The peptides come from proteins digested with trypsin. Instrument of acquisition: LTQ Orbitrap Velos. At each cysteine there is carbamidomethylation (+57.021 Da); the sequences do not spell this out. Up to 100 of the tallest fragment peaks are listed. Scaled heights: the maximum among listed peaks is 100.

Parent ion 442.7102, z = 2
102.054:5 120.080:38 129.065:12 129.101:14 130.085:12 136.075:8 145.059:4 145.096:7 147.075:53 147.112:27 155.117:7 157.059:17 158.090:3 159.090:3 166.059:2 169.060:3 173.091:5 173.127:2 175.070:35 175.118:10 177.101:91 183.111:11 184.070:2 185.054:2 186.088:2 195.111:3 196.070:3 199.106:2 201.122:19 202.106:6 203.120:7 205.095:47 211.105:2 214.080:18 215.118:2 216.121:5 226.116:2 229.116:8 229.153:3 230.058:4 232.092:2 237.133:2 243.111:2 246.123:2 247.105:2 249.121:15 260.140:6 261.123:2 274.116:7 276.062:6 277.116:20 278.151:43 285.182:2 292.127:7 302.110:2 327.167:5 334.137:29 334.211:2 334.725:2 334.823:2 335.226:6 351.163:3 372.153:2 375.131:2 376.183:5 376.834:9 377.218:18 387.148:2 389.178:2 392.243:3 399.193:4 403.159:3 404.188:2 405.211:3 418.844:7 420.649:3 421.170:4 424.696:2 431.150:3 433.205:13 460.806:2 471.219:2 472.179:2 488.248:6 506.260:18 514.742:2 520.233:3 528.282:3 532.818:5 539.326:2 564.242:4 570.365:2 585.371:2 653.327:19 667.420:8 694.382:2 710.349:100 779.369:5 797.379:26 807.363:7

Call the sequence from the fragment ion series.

Precursor (2+) at m/z 442.7102: neutral mass 883.406 Da.

Starting from water plus a proton (19.018), the y series reads from the C-terminus:
y1 147.112: +128.094 = K
y2 278.151: +131.039 = M
y3 377.218: +99.067 = V
y4 506.260: +129.042 = E
y5 653.327: +147.067 = F
y6 710.349: +57.022 = G
y7 797.379: +87.030 = S
MH+ minus the last y ion: 87.03 = S

b ladder, read from the N-terminal end, beginning with a proton (1.007):
b2 175.070: +174.063 = a gap consistent with S + S
b3 232.092: +57.022 = G

SSGFEVMK is the matched peptide, and its calculated mass is 883.411 Da.

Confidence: 99%
Labelled peaks: 102.05 = imm. E | 120.08 = imm. F | 129.10 = y1-H2O | 130.09 = y1-NH3 | 145.06 = int(SG) | 147.08 = a2 | 147.11 = y1 | 157.06 = b2-H2O | 175.07 = b2 | 177.10 = int(GF-CO) | 201.12 = int(EV-CO) | 205.10 = int(GF) | 211.11 = int(EV-H2O) | 214.08 = b3-H2O | 229.12 = int(EV) | 232.09 = b3 | 249.12 = int(FE-CO) | 260.14 = y2-H2O | 261.12 = y2-NH3 | 274.12 = int(SGF-H2O) | 277.12 = int(FE) | 278.15 = y2 | 292.13 = int(SGF) | 327.17 = y5^2 | 334.14 = int(GFE) | 376.18 = int(FEV) | 377.22 = y3 | 399.19 = y7^2 | 421.17 = int(SGFE) | 433.21 = int(GFEV) | 488.25 = y4-H2O | 506.26 = y4 | 653.33 = y5 | 710.35 = y6 | 779.37 = y7-H2O | 797.38 = y7